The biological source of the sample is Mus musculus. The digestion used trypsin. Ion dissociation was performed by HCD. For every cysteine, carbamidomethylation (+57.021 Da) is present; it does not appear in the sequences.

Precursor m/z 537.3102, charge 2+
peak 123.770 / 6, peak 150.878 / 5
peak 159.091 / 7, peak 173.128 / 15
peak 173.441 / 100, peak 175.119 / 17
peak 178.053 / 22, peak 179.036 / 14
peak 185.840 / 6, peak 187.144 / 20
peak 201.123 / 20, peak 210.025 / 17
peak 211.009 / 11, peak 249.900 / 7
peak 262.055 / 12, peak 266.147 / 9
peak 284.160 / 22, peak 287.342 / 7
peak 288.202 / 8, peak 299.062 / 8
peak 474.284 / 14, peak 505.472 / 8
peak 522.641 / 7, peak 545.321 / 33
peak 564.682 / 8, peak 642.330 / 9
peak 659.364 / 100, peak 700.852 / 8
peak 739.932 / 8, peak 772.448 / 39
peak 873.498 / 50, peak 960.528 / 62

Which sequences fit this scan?
LSTLNAWLR, 0.99

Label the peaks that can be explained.
159.091 = W immonium | 173.128 = a2 | 175.119 = y1 | 201.123 = b2 | 284.160 = b3-H2O | 288.202 = y2 | 474.284 = y3 | 545.321 = y4 | 659.364 = y5 | 772.448 = y6 | 873.498 = y7 | 960.528 = y8

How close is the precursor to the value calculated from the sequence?
The calculated m/z equals 537.3087; accordingly, the error equals +2.7 ppm.

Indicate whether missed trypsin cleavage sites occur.
Zero.